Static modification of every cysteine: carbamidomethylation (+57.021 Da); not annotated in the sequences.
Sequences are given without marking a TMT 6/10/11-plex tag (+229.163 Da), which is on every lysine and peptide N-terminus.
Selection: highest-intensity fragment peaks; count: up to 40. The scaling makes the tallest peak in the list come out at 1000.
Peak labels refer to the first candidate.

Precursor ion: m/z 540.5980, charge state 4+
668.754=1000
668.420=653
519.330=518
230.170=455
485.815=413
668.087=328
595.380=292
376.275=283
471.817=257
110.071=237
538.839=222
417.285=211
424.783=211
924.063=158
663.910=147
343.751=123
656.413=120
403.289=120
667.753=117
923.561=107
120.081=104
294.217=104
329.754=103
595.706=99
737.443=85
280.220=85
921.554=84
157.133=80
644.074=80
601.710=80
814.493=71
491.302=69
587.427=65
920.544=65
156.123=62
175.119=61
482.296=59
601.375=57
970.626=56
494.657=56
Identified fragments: 110.071 imm. H, 120.081 imm. F, 230.170 tag ion, 294.217 b1++, 343.751 b2++, 376.275 y1, 417.285 b3++, 424.783 y3++, 482.296 y4++, 485.815 b4++, 491.302 y2, 538.839 y5++, 587.427 b1, 595.380 y6++, 656.413 b7++, 663.910 y7++, 737.443 y8++, 970.626 b4
Proposed peptide: KVFHILDKDK
Assignment confidence: 99%
Modified residues: only the fixed ones; Monoisotopic mass: 2158.3649 Da; Error: -0.9 ppm; Bonds covered: 9 of 9; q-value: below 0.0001; Protein: Parvalbumin alpha (Pvalb, P32848); Protein positions: 46-55; Measured neutral mass: 2158.363 Da

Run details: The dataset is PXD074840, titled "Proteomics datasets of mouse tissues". The sample derives from Mus musculus. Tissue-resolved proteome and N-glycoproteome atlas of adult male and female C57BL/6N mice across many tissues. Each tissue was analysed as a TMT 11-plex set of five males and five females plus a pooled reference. Sample details: strain: C57BL/6N; sex: male and female mixed in TMT set. Proteins were cut into peptides with trypsin. Acquired on Orbitrap Exploris 240 with HCD.